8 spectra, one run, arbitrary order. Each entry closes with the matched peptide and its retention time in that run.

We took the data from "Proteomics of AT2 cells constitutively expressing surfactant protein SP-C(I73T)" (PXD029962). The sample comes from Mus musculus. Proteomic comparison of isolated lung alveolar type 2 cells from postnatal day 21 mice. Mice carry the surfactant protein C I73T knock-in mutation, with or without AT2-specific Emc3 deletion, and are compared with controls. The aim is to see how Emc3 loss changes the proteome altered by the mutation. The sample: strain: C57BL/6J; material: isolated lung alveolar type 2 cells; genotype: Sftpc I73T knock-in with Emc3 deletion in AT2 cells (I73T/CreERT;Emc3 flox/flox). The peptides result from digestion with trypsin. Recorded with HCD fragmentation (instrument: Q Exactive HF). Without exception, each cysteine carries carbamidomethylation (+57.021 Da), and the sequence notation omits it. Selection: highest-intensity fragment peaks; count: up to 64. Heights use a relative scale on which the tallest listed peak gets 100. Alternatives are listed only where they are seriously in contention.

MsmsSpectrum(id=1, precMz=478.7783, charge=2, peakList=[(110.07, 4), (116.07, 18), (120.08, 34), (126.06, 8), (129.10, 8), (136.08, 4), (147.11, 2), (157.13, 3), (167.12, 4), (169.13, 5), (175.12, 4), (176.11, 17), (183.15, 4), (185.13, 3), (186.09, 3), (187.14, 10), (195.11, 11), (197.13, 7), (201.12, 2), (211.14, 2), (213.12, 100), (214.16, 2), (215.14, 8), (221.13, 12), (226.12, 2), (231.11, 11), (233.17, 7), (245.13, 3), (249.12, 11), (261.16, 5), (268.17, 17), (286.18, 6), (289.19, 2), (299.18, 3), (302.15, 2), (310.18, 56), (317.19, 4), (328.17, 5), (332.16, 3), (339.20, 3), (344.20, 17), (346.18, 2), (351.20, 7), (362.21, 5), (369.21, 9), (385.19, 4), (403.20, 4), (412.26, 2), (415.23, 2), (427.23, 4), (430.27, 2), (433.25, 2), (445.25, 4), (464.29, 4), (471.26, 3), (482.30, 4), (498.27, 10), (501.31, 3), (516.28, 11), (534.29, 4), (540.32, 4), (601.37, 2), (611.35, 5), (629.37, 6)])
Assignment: FTIATLPPP (prob. 99%)
Ion assignments: 116.07 -> y1 | 120.08 -> imm. F | 157.13 -> internal IA-CO | 183.15 -> internal LP-CO | 185.13 -> internal IA | 187.14 -> internal TI-CO | 195.11 -> y2-H2O | 197.13 -> internal TI-H2O | 211.14 -> internal LP | 213.12 -> y2 | 215.14 -> internal TI | 221.13 -> a2 | 231.11 -> b2-H2O | 249.12 -> b2 | 268.17 -> internal TIA-H2O | 286.18 -> internal TIA | 310.18 -> y3 | 344.20 -> b3-H2O | 362.21 -> b3 | 415.23 -> b4-H2O | 433.25 -> b4 | 516.28 -> b5-H2O | 534.29 -> b5 | 629.37 -> b6-H2O
RT (min): 105.4

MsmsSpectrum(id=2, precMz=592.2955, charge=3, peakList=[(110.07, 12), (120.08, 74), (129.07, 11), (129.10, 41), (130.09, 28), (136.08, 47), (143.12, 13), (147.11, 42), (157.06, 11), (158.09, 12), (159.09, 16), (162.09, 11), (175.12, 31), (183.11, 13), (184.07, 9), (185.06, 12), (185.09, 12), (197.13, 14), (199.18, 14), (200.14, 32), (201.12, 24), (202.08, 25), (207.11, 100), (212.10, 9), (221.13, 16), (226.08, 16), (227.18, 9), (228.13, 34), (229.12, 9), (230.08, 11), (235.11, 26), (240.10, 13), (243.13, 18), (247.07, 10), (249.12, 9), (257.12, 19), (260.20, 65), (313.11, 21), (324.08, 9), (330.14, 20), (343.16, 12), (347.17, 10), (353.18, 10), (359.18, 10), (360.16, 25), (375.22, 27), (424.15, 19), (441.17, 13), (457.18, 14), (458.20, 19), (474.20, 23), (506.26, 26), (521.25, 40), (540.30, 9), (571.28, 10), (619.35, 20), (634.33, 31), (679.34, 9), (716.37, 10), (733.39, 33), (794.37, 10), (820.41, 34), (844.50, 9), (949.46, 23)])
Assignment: SNQQLENDLNLMDIK (prob. 99%)
Ion assignments: 129.10 -> y1-H2O | 130.09 -> y1-NH3 | 147.11 -> y1 | 184.07 -> b2-H2O | 185.06 -> b2-NH3 | 202.08 -> b2 | 260.20 -> y2 | 313.11 -> b3-NH3 | 330.14 -> b3 | 343.16 -> internal NDL | 359.18 -> internal NLM | 360.16 -> internal LMD | 375.22 -> y3 | 441.17 -> b4-NH3 | 458.20 -> b4 | 474.20 -> internal NLMD | 506.26 -> y4 | 571.28 -> b5 | 619.35 -> y5 | 716.37 -> y6-NH3 | 733.39 -> y6
RT (min): 105.5

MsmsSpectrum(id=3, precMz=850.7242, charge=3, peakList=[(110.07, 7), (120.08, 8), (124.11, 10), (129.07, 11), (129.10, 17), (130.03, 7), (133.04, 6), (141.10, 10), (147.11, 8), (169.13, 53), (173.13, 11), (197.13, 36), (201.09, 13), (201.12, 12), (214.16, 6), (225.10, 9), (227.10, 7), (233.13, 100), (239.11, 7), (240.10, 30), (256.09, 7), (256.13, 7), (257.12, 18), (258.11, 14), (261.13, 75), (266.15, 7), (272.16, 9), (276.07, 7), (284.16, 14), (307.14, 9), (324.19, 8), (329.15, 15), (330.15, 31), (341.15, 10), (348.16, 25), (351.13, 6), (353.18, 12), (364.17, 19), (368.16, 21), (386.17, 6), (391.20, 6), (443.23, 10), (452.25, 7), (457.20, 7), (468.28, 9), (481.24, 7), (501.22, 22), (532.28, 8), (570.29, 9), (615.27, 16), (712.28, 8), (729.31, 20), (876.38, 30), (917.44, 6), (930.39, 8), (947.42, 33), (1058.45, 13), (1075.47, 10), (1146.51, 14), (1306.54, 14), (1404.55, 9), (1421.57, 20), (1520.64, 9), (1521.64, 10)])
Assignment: M(+15.99)LSLAEQQLVDCAQAFNNHGCK (prob. 99%)
Ion assignments: 110.07 -> imm. H | 120.08 -> imm. F | 129.10 -> y1-H2O | 133.04 -> imm. C(cam) | 147.11 -> y1 | 173.13 -> internal LS-CO | 197.13 -> b2-CH4SO | 201.09 -> internal AE | 201.12 -> internal LS | 233.13 -> a2 | 240.10 -> internal EQ-H2O | 257.12 -> internal QQ | 258.11 -> internal EQ | 261.13 -> b2 | 272.16 -> internal SLA | 276.07 -> internal DC | 284.16 -> b3-CH4SO | 307.14 -> y2 | 329.15 -> internal AEQ | 330.15 -> b3-H2O | 348.16 -> b3 | 364.17 -> y3 | 368.16 -> internal EQQ-H2O | 386.17 -> internal EQQ | 443.23 -> b4-H2O | 457.20 -> internal AEQQ | 468.28 -> b5-CH4SO | 501.22 -> y4 | 532.28 -> b5 | 615.27 -> y5 | 712.28 -> y6-NH3 | 729.31 -> y6 | 876.38 -> y7 | 917.44 -> b8 | 930.39 -> y8-NH3 | 947.42 -> y8 | 1058.45 -> y9-NH3 | 1075.47 -> y9 | 1146.51 -> y10 | 1306.54 -> y11 | 1404.55 -> y12-NH3 | 1421.57 -> y12 | 1520.64 -> y13 | 1521.64 -> y13 M+1
RT (min): 103.4

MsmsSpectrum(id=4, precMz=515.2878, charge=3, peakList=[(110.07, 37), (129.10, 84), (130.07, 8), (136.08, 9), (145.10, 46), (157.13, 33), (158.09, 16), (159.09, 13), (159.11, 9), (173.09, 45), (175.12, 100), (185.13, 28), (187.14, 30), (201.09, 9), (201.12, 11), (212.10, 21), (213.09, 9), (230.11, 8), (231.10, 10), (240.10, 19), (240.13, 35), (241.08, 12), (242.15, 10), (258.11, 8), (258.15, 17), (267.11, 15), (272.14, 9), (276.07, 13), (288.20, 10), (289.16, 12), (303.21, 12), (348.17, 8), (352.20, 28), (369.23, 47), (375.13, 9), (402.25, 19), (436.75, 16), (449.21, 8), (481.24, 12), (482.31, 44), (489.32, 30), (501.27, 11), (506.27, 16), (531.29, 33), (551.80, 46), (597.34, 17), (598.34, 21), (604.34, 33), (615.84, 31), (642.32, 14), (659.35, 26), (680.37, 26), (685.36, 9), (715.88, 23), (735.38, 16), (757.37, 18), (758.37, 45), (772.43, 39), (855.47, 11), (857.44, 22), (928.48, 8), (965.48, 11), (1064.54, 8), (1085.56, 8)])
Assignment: LAEKTEAVERLER (prob. 99%)
Ion assignments: 157.13 -> a2 | 158.09 -> y1-NH3 | 175.12 -> y1 | 185.13 -> b2 | 436.75 -> y7 2+ | 501.27 -> y8 2+ | 551.80 -> y9 2+ | 615.84 -> y10 2+ | 680.37 -> y11 2+ | 685.36 -> b12 2+ | 715.88 -> y12 2+ | 855.47 -> y7-NH3 | 1085.56 -> y9-NH3
Looks chimeric with: TAVCDIPPR (2+, m/z 514.76): 173.09 -> b2 | 369.23 -> y3 | 482.31 -> y4 | 597.34 -> y5 | 757.37 -> y6
RT (min): 28.7

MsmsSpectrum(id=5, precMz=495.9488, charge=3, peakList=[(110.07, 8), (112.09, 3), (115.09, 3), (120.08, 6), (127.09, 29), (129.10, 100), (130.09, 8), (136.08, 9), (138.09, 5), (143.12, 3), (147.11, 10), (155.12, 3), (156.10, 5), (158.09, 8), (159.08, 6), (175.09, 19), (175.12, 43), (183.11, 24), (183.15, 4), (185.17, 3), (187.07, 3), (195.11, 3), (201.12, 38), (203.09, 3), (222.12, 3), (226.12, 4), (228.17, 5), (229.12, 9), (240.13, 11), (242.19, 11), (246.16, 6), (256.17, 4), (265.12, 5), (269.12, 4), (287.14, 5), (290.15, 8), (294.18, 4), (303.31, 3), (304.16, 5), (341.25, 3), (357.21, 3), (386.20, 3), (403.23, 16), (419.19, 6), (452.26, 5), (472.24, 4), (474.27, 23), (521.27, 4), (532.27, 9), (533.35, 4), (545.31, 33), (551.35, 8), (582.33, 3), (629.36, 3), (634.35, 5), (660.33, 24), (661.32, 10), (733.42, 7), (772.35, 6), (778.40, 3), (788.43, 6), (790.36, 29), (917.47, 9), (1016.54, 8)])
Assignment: EVLKVEKDAAVER (prob. 99%)
Ion assignments: 112.09 -> imm. R-NH3 | 158.09 -> y1-NH3 | 175.12 -> y1 | 201.12 -> a2 | 229.12 -> b2 | 287.14 -> y2-NH3 | 304.16 -> y2 | 341.25 -> internal VLK | 357.21 -> internal KVE | 386.20 -> y3-NH3 | 403.23 -> y3 | 472.24 -> internal VEKD | 474.27 -> y4 | 545.31 -> y5 | 551.35 -> b5-H2O | 629.36 -> y11 2+ | 660.33 -> y6 | 788.43 -> y7 | 917.47 -> y8 | 1016.54 -> y9
Looks chimeric with: AMEELEDR (2+, m/z 496.72): 203.09 -> b2 | 290.15 -> y2 | 419.19 -> y3 | 532.27 -> y4 | 661.32 -> y5 | 790.36 -> y6
RT (min): 26.3

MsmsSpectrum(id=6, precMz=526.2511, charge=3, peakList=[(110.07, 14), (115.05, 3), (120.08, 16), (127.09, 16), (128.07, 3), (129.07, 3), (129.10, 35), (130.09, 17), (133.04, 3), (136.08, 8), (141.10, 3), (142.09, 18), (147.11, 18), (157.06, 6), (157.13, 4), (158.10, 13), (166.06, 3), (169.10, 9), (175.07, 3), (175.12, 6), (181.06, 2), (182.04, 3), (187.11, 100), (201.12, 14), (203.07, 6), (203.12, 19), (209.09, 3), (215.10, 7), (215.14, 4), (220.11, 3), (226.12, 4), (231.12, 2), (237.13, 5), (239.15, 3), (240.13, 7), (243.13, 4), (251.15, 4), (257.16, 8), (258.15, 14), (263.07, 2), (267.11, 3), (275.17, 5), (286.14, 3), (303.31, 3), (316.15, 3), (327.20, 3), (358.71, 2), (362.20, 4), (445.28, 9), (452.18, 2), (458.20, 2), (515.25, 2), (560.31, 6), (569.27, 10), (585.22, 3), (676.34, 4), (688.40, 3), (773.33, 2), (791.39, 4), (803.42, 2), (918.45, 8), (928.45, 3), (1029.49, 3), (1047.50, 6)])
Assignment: DVSDIEDDKDGIQK (prob. 99%)
Ion assignments: 129.10 -> y1-H2O | 130.09 -> y1-NH3 | 147.11 -> y1 | 187.11 -> a2 | 215.10 -> b2 | 257.16 -> y2-H2O | 258.15 -> y2-NH3 | 275.17 -> y2 | 286.14 -> internal DGI | 316.15 -> internal SDI | 445.28 -> y4 | 515.25 -> y9-H2O 2+ | 560.31 -> y5 | 688.40 -> y6 | 803.42 -> y7 | 918.45 -> y8 | 1029.49 -> y9-H2O | 1047.50 -> y9
RT (min): 34.4

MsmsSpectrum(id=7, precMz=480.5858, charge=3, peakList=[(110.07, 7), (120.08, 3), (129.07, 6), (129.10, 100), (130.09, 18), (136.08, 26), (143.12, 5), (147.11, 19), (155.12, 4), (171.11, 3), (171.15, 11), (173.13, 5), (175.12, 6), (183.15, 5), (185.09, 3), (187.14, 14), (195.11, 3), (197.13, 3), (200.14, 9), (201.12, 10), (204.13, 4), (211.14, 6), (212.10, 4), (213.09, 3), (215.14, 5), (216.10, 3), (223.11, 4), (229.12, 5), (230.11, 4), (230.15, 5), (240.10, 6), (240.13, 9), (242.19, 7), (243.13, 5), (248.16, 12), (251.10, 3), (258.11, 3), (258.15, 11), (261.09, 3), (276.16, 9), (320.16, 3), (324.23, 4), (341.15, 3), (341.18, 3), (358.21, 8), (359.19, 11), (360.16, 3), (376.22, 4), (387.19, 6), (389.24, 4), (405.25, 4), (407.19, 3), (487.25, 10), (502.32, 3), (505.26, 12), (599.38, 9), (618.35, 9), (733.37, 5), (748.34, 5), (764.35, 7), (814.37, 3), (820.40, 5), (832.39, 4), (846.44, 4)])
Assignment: LKYSQSDLEQTK (prob. 99%)
Ion assignments: 129.10 -> y1-H2O | 130.09 -> y1-NH3 | 136.08 -> imm. Y | 147.11 -> y1 | 230.15 -> y2-H2O | 242.19 -> b2 | 248.16 -> y2 | 358.21 -> y3-H2O | 359.19 -> y3-NH3 | 376.22 -> y3 | 405.25 -> b3 | 487.25 -> y4-H2O | 505.26 -> y4 | 618.35 -> y5 | 733.37 -> y6 | 820.40 -> y7
RT (min): 26.7

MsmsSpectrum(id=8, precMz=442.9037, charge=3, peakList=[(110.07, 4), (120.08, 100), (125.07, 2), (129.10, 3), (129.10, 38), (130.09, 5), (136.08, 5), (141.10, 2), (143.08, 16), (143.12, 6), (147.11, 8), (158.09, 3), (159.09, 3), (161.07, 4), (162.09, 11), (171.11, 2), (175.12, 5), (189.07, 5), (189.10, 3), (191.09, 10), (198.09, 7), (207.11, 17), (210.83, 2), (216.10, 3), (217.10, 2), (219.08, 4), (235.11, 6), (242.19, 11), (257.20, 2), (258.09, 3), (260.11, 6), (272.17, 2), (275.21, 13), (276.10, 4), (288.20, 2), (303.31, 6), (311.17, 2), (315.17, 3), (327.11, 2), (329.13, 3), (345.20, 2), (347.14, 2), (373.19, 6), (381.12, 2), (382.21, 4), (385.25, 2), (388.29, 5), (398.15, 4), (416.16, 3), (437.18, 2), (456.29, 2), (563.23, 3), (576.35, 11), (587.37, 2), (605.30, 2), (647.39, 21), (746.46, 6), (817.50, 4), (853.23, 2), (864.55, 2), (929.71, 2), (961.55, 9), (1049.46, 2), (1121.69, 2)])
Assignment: FSMGSAVAGMLKK (prob. 99%)
Ion assignments: 120.08 -> imm. F | 129.10 -> y1-H2O | 130.09 -> y1-NH3 | 143.12 -> internal AV-CO | 147.11 -> y1 | 161.07 -> internal MG-CO | 171.11 -> internal AV | 189.07 -> internal MG | 191.09 -> internal SM-CO | 198.09 -> internal GSA-H2O | 207.11 -> a2 | 216.10 -> internal GSA | 217.10 -> b2-H2O | 219.08 -> internal SM | 235.11 -> b2 | 242.19 -> internal LK | 257.20 -> y2-H2O | 258.09 -> internal SMG-H2O | 260.11 -> internal AGM | 275.21 -> y2 | 276.10 -> internal SMG | 315.17 -> internal GSAV | 347.14 -> internal MGSA | 373.19 -> internal AGML | 388.29 -> y3 | 563.23 -> b6-H2O | 576.35 -> y5 | 647.39 -> y6 | 746.46 -> y7 | 817.50 -> y8 | 961.55 -> y10
RT (min): 98.5